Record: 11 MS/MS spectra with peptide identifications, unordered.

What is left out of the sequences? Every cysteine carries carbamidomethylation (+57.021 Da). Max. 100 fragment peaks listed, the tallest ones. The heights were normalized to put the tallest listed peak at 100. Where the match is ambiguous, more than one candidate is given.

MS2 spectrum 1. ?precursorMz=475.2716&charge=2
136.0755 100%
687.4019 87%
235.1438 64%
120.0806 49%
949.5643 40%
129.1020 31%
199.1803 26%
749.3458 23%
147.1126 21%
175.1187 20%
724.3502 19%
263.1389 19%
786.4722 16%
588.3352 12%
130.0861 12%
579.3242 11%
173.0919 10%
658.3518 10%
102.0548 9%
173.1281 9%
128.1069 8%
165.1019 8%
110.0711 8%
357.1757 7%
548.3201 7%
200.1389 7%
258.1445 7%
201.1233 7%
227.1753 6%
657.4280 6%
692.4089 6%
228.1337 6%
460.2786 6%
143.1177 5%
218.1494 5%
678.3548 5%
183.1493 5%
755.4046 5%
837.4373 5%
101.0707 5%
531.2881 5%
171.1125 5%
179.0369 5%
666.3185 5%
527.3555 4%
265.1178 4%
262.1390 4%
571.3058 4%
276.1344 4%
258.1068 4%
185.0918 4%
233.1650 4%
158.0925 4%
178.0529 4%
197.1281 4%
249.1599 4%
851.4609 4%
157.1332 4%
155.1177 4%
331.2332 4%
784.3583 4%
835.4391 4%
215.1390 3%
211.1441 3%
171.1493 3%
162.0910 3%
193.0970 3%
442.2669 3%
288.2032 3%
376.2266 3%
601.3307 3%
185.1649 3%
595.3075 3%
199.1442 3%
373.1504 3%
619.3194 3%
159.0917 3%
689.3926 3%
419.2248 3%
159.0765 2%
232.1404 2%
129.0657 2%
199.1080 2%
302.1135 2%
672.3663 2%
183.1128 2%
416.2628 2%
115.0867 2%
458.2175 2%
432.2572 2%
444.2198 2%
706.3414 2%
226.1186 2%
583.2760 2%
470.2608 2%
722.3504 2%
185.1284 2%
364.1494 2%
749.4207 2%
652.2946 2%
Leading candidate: YVVQELAK
Conf.: confident
Explained intensity: 49%
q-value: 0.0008
Peak assignments: 147.1126 is y1, 218.1494 is y2, 331.2332 is y3, 460.2786 is y4, 588.3352 is y5, 687.4019 is y6, 786.4722 is y7, 263.1389 is b2, 129.1020 is y1-H2O, 130.0861 is y1-NH3, 200.1389 is y2-H2O, 201.1233 is y2-NH3, 442.2669 is y4-H2O, 571.3058 is y5-NH3, 235.1438 is a2, 157.1332 is int(LA-CO), 171.1493 is int(VV-CO), 185.1284 is int(LA), 199.1442 is int(VV), 228.1337 is int(VQ), 258.1068 is int(QE), 357.1757 is int(VQE), 470.2608 is int(VQEL), 101.0707 is Q immonium, 102.0548 is E immonium, 136.0755 is Y immonium

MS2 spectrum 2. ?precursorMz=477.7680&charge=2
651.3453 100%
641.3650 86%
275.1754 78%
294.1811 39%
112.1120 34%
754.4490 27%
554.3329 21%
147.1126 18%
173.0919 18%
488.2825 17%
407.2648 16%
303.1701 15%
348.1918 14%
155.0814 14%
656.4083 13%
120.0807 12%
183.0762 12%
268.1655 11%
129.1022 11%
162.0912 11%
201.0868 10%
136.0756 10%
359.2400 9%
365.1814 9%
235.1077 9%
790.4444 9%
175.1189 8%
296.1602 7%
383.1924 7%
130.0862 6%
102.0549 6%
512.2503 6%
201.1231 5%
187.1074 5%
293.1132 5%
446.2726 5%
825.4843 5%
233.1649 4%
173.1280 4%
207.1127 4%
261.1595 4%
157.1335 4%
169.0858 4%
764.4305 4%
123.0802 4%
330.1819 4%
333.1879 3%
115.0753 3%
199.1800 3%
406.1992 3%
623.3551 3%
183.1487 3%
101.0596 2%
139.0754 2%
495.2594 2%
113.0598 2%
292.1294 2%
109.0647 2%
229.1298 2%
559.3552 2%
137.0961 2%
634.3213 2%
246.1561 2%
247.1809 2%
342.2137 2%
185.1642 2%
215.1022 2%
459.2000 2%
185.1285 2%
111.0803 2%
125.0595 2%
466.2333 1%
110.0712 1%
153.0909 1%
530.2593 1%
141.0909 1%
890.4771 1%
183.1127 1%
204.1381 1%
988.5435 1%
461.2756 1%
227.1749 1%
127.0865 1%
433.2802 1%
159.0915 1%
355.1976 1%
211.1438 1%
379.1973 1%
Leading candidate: EAISFIFK
Conf.: confident
Explained intensity: 41%
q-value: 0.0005
Peak assignments: 147.1126 is y1, 294.1811 is y2, 407.2648 is y3, 554.3329 is y4, 641.3650 is y5, 754.4490 is y6, 825.4843 is y7, 201.0868 is b2, 129.1022 is y1-H2O, 130.0862 is y1-NH3, 623.3551 is y5-H2O, 183.0762 is b2-H2O, 296.1602 is b3-H2O, 383.1924 is b4-H2O, 530.2593 is b5-H2O, 102.0549 is a1, 173.0919 is a2, 330.1819 is int(ISF-H2O), 348.1918 is int(ISF), 461.2756 is int(ISFI), 495.2594 is int(SFIF), 120.0807 is F immonium

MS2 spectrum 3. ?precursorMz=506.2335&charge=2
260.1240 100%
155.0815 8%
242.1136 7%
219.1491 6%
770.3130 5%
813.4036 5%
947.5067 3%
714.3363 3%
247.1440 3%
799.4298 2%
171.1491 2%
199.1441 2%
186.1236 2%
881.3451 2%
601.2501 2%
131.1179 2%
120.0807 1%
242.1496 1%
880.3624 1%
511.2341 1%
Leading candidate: LQGSDGCFK
Conf.: fairly confident
Explained intensity: 7%
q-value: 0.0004
Peak assignments: 511.2341 is y4, 770.3130 is y7, 242.1496 is b2, 880.3624 is y8-H2O, 881.3451 is y8-NH3, 120.0807 is F immonium

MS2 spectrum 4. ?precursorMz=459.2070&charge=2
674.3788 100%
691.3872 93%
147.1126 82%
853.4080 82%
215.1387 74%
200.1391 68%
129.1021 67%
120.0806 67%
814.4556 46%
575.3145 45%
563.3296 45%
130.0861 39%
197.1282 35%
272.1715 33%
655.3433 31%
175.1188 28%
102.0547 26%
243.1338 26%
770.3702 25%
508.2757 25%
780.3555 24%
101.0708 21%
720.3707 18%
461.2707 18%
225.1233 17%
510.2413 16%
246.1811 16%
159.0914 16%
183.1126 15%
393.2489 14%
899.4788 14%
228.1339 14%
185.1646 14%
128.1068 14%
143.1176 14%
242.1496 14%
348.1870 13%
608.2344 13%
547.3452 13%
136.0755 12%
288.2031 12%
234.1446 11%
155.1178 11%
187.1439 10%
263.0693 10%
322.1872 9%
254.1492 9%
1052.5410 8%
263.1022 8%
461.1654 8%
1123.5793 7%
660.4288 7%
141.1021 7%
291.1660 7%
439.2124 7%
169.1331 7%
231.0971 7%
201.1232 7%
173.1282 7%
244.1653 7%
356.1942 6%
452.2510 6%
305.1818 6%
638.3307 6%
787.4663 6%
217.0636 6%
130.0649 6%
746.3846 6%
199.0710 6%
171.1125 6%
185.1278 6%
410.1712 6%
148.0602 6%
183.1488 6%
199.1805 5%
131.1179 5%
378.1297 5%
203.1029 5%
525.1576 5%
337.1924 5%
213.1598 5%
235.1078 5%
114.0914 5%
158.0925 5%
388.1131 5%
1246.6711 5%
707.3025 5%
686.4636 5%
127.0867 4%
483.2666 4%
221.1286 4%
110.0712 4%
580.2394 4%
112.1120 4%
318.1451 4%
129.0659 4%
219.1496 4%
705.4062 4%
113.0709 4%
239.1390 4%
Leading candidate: M(+15.99)DFDFVK
Conf.: confident
Explained intensity: 24%
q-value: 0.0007
Peak assignments: 147.1126 is y1, 246.1811 is y2, 393.2489 is y3, 508.2757 is y4, 655.3433 is y5, 770.3702 is y6, 263.0693 is b2, 129.1021 is y1-H2O, 130.0861 is y1-NH3, 199.0710 is b2-CH4SO, 461.1654 is b4-CH4SO, 608.2344 is b5-CH4SO, 707.3025 is b6-CH4SO, 120.0806 is F immonium

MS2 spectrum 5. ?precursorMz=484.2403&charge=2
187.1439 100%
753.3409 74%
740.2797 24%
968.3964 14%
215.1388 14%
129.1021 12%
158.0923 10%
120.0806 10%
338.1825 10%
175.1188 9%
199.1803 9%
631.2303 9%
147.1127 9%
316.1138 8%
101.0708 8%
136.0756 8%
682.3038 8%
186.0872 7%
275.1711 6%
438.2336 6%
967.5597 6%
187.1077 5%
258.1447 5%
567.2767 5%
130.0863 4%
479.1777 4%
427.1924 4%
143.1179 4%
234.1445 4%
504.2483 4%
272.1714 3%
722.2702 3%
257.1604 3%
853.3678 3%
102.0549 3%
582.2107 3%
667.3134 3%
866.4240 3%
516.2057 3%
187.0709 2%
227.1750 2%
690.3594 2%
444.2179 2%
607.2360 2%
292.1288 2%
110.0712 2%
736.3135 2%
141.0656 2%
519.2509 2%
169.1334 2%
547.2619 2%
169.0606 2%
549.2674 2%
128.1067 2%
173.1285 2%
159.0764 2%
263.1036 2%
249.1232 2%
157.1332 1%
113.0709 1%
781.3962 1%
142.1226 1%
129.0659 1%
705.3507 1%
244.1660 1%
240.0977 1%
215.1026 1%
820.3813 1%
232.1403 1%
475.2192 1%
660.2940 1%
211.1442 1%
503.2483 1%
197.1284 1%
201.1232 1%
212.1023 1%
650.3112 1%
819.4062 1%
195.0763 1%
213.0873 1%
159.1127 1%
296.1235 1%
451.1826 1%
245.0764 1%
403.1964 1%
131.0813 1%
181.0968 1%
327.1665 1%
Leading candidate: TIADEYQK
Conf.: confident
Explained intensity: 58%
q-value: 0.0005
Protein match: Annexin (LOC104235316, A0A1U7XCG9)
Peak assignments: 147.1127 is y1, 275.1711 is y2, 438.2336 is y3, 567.2767 is y4, 682.3038 is y5, 753.3409 is y6, 866.4240 is y7, 215.1388 is b2, 129.1021 is y1-H2O, 130.0863 is y1-NH3, 257.1604 is y2-H2O, 258.1447 is y2-NH3, 549.2674 is y4-H2O, 736.3135 is y6-NH3, 197.1284 is b2-H2O, 187.1439 is a2, 159.0764 is int(AD-CO), 187.0709 is int(AD), 245.0764 is int(DE), 292.1288 is int(YQ), 316.1138 is int(ADE), 479.1777 is int(ADEY), 101.0708 is Q immonium, 102.0549 is E immonium, 136.0756 is Y immonium

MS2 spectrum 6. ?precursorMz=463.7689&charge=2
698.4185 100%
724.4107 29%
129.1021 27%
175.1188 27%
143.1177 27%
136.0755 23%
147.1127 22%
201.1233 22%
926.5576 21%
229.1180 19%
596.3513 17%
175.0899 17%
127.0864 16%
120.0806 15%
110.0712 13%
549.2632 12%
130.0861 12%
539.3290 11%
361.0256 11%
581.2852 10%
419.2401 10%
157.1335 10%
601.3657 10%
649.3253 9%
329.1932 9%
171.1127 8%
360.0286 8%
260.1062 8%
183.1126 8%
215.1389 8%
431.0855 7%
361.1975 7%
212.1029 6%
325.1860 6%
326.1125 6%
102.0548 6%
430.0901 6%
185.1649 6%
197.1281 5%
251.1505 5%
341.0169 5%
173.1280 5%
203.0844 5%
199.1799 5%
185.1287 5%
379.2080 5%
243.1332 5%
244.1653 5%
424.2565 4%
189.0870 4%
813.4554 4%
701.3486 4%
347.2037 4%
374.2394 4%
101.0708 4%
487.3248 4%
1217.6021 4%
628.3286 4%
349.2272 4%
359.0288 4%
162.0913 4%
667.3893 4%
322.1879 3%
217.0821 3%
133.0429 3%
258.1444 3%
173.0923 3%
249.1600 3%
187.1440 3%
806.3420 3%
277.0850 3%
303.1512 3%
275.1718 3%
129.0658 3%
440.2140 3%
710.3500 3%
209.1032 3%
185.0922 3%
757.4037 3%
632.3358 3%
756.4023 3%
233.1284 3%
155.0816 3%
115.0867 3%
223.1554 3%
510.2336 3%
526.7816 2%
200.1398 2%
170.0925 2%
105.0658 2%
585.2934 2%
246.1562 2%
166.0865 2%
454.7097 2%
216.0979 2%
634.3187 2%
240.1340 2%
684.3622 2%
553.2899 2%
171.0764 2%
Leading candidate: IDPNLVQK
Conf.: confident
Explained intensity: 31%
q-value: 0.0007
Peak assignments: 147.1127 is y1, 275.1718 is y2, 374.2394 is y3, 487.3248 is y4, 244.1653 is y4++, 601.3657 is y5, 698.4185 is y6, 229.1180 is b2, 440.2140 is b4, 129.1021 is y1-H2O, 130.0861 is y1-NH3, 258.1444 is y2-NH3, 201.1233 is a2, 325.1860 is int(PNL), 424.2565 is int(PNLV), 101.0708 is Q immonium

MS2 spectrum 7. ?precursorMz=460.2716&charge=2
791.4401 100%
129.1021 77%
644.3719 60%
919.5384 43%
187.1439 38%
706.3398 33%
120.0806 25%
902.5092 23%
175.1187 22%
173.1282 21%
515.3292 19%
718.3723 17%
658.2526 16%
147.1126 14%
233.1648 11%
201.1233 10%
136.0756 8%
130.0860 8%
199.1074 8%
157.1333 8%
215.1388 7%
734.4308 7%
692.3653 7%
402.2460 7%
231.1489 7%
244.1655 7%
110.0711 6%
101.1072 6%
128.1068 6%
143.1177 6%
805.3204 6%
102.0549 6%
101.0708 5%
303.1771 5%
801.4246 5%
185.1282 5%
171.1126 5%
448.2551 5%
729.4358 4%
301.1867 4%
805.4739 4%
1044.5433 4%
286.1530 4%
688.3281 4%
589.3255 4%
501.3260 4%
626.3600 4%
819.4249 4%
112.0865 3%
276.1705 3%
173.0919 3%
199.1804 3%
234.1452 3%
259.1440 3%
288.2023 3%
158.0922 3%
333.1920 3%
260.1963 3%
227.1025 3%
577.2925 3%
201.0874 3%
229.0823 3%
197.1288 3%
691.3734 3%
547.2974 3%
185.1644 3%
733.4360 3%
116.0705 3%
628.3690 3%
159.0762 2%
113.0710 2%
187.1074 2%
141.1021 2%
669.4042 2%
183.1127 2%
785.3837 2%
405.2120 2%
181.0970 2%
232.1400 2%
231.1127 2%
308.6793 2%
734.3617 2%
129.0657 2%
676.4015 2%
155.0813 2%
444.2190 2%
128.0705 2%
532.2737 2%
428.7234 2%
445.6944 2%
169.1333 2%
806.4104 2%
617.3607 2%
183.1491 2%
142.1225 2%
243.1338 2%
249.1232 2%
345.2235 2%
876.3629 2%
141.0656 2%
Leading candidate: KFELVQR
Conf.: confident
Explained intensity: 39%
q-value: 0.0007
Peak assignments: 175.1187 is y1, 303.1771 is y2, 402.2460 is y3, 515.3292 is y4, 644.3719 is y5, 791.4401 is y6, 276.1705 is b2, 405.2120 is b3, 617.3607 is b5, 158.0922 is y1-NH3, 286.1530 is y2-NH3, 626.3600 is y5-H2O, 259.1440 is b2-NH3, 101.1072 is a1, 919.5384 is prec, 101.0708 is Q immonium, 102.0549 is E immonium, 112.0865 is R-NH3 immonium, 120.0806 is F immonium

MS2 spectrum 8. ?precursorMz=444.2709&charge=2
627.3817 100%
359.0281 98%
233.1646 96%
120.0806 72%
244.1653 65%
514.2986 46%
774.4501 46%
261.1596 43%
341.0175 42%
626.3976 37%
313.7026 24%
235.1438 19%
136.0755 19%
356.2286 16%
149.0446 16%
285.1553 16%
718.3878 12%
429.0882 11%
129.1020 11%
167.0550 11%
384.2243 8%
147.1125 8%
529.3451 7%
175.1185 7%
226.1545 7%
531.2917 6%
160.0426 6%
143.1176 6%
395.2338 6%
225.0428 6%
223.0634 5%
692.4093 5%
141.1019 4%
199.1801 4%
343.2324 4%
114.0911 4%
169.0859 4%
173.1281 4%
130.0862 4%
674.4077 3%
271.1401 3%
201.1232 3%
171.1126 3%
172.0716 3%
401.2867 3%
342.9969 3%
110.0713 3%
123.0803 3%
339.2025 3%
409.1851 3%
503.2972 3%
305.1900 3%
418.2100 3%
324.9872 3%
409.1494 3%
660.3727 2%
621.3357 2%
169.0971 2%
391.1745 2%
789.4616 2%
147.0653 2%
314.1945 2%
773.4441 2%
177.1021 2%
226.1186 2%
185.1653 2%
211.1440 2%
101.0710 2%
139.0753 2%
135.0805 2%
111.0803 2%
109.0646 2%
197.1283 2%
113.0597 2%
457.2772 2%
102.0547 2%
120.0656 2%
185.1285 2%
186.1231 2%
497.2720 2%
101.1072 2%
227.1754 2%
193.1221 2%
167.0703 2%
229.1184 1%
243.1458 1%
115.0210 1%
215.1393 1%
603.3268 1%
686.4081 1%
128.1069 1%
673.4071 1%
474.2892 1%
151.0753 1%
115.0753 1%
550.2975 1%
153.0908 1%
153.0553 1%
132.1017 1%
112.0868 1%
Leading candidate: LFIGNVPK
Conf.: confident
Explained intensity: 55%
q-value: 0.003
Peak assignments: 147.1125 is y1, 244.1653 is y2, 343.2324 is y3, 457.2772 is y4, 514.2986 is y5, 627.3817 is y6, 314.1945 is y6++, 774.4501 is y7, 261.1596 is b2, 129.1020 is y1-H2O, 130.0862 is y1-NH3, 226.1545 is y2-H2O, 497.2720 is y5-NH3, 243.1458 is b2-H2O, 356.2286 is b3-H2O, 233.1646 is a2, 143.1176 is int(IG-CO), 171.1126 is int(IG), 172.0716 is int(GN), 197.1283 is int(VP), 271.1401 is int(GNV), 285.1553 is int(IGN), 384.2243 is int(IGNV), 101.1072 is K immonium, 120.0806 is F immonium

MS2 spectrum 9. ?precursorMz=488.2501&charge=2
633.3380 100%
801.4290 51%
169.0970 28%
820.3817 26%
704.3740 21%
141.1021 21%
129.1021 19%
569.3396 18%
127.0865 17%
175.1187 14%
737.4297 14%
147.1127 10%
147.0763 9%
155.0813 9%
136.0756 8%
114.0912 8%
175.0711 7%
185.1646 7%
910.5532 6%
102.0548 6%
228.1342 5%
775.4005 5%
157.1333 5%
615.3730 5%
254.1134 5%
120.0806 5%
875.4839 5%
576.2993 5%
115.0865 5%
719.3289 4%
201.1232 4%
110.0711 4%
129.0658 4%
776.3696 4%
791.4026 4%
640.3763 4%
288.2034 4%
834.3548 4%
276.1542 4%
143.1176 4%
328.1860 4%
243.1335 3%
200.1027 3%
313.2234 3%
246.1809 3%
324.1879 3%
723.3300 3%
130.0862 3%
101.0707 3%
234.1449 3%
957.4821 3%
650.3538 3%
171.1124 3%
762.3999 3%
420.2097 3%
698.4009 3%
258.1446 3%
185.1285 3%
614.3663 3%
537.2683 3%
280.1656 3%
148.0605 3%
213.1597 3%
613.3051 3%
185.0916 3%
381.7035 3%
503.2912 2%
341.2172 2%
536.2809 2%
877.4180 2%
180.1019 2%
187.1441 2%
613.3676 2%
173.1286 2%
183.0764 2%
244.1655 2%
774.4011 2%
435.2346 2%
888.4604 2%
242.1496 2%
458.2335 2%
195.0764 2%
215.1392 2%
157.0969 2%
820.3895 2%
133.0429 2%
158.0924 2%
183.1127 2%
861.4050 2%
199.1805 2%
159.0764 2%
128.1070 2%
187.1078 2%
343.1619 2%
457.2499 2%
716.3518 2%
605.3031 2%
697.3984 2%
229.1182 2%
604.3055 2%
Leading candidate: SSPAPTM(+15.99)LR
Conf.: confident
Explained intensity: 41%
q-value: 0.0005
Peak assignments: 175.1187 is y1, 288.2034 is y2, 435.2346 is y3, 536.2809 is y4, 633.3380 is y5, 704.3740 is y6, 801.4290 is y7, 888.4604 is y8, 175.0711 is b2, 343.1619 is b4, 158.0924 is y1-NH3, 569.3396 is y5-CH4SO, 640.3763 is y6-CH4SO, 737.4297 is y7-CH4SO, 254.1134 is b3-H2O, 147.0763 is a2

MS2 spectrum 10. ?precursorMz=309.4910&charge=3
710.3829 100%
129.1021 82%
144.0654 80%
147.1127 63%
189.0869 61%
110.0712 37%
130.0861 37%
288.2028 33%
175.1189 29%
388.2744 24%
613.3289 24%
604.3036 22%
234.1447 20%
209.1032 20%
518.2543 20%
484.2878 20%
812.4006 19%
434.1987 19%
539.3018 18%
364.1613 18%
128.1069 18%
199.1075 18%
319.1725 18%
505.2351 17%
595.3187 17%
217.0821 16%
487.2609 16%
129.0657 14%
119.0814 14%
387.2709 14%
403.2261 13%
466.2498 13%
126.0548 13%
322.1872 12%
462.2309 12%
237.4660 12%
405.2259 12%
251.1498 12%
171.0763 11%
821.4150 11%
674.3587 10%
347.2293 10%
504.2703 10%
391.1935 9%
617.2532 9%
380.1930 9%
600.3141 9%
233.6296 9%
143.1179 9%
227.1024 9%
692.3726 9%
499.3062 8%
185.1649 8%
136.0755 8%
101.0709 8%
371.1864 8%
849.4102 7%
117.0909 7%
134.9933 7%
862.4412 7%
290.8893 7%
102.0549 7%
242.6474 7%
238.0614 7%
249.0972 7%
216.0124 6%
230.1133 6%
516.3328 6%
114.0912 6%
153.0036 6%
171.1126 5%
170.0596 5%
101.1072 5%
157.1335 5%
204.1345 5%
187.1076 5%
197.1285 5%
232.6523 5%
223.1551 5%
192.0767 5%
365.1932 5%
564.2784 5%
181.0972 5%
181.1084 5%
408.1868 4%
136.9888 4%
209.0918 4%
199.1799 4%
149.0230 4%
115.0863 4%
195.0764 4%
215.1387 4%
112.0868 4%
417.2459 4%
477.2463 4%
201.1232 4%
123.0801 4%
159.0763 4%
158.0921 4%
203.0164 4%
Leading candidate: DTPEHLSK
Conf.: confident
Explained intensity: 40%
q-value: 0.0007
Peak assignments: 147.1127 is y1, 234.1447 is y2, 347.2293 is y3, 484.2878 is y4, 242.6474 is y4++, 613.3289 is y5, 710.3829 is y6, 237.4660 is y6+++, 217.0821 is b2, 129.1021 is y1-H2O, 130.0861 is y1-NH3, 595.3187 is y5-H2O, 692.3726 is y6-H2O, 189.0869 is a2, 364.1613 is int(PEH), 380.1930 is int(EHL), 477.2463 is int(PEHL), 564.2784 is int(PEHLS), 101.1072 is K immonium, 102.0549 is E immonium, 110.0712 is H immonium

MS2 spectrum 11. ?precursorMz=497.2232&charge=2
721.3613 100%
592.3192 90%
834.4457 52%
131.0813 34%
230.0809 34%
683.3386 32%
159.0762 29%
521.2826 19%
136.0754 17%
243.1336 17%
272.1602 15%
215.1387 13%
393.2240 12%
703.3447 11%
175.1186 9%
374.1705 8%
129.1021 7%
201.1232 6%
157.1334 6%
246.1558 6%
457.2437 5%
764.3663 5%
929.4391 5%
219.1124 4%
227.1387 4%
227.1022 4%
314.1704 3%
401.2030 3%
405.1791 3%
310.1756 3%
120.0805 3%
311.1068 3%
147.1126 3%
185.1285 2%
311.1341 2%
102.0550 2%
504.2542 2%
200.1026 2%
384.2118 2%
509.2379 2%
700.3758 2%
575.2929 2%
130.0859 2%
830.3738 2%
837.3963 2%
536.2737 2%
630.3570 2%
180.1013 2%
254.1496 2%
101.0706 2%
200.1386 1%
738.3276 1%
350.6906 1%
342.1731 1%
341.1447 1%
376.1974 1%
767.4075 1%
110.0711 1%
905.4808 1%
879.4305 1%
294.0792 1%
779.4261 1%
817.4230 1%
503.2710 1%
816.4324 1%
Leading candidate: YM(+15.99)PEFYK
Conf.: fairly confident
Explained intensity: 13%
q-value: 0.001
Peak assignments: 147.1126 is y1, 310.1756 is y2, 457.2437 is y3, 683.3386 is y5, 342.1731 is y5++, 830.3738 is y6, 311.1068 is b2, 129.1021 is y1-H2O, 130.0859 is y1-NH3, 102.0550 is E immonium, 120.0805 is F immonium, 136.0754 is Y immonium

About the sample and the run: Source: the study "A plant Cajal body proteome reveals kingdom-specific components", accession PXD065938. The analysed material came from Nicotiana benthamiana. Protein cleavage by trypsin. Peaks come from MaxQuant's processed lists, in which most multiply charged fragments are given as 1+.